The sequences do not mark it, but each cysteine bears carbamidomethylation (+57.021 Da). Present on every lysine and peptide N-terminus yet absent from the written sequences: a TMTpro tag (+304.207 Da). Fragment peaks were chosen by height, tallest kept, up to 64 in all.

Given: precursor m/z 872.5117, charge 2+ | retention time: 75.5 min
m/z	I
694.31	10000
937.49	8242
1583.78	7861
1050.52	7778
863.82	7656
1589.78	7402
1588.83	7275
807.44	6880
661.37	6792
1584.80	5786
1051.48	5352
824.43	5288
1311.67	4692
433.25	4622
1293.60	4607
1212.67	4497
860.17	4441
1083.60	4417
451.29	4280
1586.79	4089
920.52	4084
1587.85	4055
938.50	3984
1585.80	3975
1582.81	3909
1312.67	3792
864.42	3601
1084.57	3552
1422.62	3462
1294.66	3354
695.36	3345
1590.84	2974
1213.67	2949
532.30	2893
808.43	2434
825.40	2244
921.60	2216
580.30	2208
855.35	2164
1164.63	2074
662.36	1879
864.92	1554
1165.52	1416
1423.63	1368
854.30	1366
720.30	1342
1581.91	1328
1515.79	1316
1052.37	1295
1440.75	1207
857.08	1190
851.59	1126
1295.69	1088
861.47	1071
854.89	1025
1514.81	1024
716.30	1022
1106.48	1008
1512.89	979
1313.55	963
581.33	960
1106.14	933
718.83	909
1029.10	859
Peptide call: QVEYLINEK
Certainty: 0.99
PTMs: only the fixed ones; Molecular formula: C67[13C]14H132N14[15N]4O23; Monoisotopic mass: 1743.0064 Da; Precursor mass error: +1.4 ppm; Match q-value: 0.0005
Annotation: 451.29: y1 +K, 580.30: y2 +E, 694.31: y3 +N, 807.44: y4 +I, 920.52: y5 +L, 1083.60: y6 +Y, 1212.67: y7 +E, 1311.67: y8 +V, 433.25: b1 +Q, 532.30: b2 +V, 661.37: b3 +E, 824.43: b4 +Y, 937.49: b5 +L, 1050.52: b6 +I, 1164.63: b7 +N, 1293.60: b8 +E, 863.82: precursor-H2O++, 864.42: precursor-NH3++, 581.33: y2 M+1, 662.36: b3 M+1, 695.36: y3 M+1, 808.43: y4 M+1, 825.40: b4 M+1, 921.60: y5 M+1, 938.50: b5 M+1, 1051.48: b6 M+1, 1084.57: y6 M+1, 1165.52: b7 M+1, 1213.67: y7 M+1, 1294.66: b8 M+1, 1312.67: y8 M+1

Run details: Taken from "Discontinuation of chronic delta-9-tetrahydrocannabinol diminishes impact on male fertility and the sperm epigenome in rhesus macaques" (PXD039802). Sample species: Macaca mulatta. Sample details: run type: fraction series; material: seminal fluid; mixed conditions: pre-THC, moderate THC, heavy THC and post-discontinuation samples plus pooled reference. Digested with trypsin. These spectra were measured on Orbitrap Fusion. The fragment scans are low resolution (about ±0.5 m/z).